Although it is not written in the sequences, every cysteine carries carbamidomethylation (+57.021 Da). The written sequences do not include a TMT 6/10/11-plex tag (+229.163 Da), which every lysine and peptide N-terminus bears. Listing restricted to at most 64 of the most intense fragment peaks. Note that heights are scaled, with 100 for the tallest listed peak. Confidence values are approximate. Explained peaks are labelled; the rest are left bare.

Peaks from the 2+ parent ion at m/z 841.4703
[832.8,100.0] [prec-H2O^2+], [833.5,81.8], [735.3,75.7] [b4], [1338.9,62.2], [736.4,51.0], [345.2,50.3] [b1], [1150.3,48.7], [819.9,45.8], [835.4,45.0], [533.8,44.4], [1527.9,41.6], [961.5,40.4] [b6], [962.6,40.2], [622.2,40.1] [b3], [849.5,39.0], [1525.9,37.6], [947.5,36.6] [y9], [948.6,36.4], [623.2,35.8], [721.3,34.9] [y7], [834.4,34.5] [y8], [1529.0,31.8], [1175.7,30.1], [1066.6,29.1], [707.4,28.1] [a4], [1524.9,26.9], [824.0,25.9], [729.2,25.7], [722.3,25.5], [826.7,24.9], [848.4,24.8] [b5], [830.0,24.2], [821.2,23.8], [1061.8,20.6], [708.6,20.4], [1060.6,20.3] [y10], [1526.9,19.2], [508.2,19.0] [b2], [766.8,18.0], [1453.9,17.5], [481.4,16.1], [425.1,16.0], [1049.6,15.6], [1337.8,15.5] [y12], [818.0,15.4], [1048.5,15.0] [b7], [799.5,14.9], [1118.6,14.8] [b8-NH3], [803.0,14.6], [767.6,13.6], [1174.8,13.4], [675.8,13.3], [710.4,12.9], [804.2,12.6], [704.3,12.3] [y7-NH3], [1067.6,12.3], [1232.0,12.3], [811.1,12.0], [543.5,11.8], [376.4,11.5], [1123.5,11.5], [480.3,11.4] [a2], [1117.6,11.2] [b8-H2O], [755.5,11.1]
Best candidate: DYNLILSSLTASR
P(correct): 0.99
Chemical formula: C71[13C]4H125N18[15N]O24 | Calculated mass: 1680.9249 Da | Precursor error: +0.7 ppm | Matched intensity: 33% | Bond coverage: 7 of 12 | Protein match: Dynein heavy chain 2 (PAPYR_7518, A0ABQ8UCZ1) | Neutral mass: 1680.926 Da | Order taken from the database: S8-R13

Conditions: The sample is from Paratrimastix pyriformis. Sample conditions: material: cells; tmt channels: differential centrifugation subcellular fractions (LOPIT). Enzymatic digestion was performed using trypsin. Precursors were fragmented using CID; instrument: Orbitrap Fusion. Fragment masses are of low resolution, good to about 0.5 m/z.